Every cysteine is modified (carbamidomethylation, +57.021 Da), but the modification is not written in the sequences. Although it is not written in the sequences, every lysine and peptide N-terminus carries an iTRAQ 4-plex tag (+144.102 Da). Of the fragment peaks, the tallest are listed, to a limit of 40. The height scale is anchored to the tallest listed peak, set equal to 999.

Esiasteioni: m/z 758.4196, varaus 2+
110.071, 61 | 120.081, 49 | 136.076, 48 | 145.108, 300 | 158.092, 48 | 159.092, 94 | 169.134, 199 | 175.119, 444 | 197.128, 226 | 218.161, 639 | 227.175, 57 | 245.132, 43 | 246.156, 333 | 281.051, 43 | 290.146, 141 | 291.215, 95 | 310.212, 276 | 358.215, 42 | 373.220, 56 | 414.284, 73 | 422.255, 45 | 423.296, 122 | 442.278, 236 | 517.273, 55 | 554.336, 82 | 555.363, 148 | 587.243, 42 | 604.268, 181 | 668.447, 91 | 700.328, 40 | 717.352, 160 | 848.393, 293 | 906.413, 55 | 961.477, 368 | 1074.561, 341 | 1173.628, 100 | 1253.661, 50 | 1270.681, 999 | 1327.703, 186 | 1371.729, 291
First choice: TPVLLMLGQEDR - 99%
Calculated mass: 1514.8248 Da | Share of listed intensity explained: 85% | Backbone bonds with an ion: 9 of 11 | Protein: Acylamino-acid-releasing enzyme (Apeh, Q8R146) | Location: 665-676 | Taxon: Mus musculus | Neutral mass: 1514.825 Da | Order not fixed by the main ion series: G8-E10
Peaks accounted for:
110.071, 61 (?) | 120.081, 49 (?) | 136.076, 48 (?) | 145.108, 300 (tag ion) | 158.092, 48 (y1-NH3) | 159.092, 94 (?) | 169.134, 199 (internal PV-CO) | 175.119, 444 (y1) | 197.128, 226 (internal PV) | 218.161, 639 (a1) | 227.175, 57 (internal LL) | 245.132, 43 (internal LM) | 246.156, 333 (b1) | 281.051, 43 (?) | 290.146, 141 (y2) | 291.215, 95 (?) | 310.212, 276 (internal PVL) | 358.215, 42 (internal LLM) | 373.220, 56 (?) | 414.284, 73 (a3) | 422.255, 45 (?) | 423.296, 122 (internal PVLL) | 442.278, 236 (b3) | 517.273, 55 (?) | 554.336, 82 (internal PVLLM) | 555.363, 148 (b4) | 587.243, 42 (y5-NH3) | 604.268, 181 (y5) | 668.447, 91 (b5) | 700.328, 40 (y6-NH3) | 717.352, 160 (y6) | 848.393, 293 (y7) | 906.413, 55 (?) | 961.477, 368 (y8) | 1074.561, 341 (y9) | 1173.628, 100 (y10) | 1253.661, 50 (y11-NH3) | 1270.681, 999 (y11) | 1327.703, 186 (?) | 1371.729, 291 (?)

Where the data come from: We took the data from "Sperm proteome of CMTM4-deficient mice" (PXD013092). Derived from Mus musculus. Conditions of this sample: material: sperm; itraq mix: Cmtm4 knockout and wild type. The enzyme used for digestion was trypsin. Acquired on Q Exactive.